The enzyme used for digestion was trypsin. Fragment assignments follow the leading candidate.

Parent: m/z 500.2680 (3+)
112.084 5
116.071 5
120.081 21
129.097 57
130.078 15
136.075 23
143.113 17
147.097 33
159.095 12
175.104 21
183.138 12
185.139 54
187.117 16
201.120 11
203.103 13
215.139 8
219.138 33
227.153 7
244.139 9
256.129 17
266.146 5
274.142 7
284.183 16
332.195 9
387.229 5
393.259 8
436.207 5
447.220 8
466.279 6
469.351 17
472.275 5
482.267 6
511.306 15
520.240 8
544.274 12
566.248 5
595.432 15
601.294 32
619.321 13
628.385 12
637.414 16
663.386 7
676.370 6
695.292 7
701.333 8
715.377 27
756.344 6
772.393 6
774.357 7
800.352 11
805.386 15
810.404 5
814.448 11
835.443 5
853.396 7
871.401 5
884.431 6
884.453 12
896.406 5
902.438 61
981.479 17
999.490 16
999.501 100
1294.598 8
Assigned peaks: 136.075 = Imm-Y; 256.129 = b(3)-H2O; 274.142 = b(3); 387.229 = b(4); 619.321 = y(5); 805.386 = y(7); 884.431 = y(8)-H2O; 902.438 = y(8); 981.479 = y(9)-H2O; 999.490 = y(9)
ID: SSVILPPGETYAHK (prob. 0.90)
Monoisotopic mass: 1497.7827 Da | Error: -0.4 ppm | Explained intensity: 19% | Bonds covered: 6 of 13 | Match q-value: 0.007 | Stretches of unproven order: S1-V3, G8-E9, T10-K14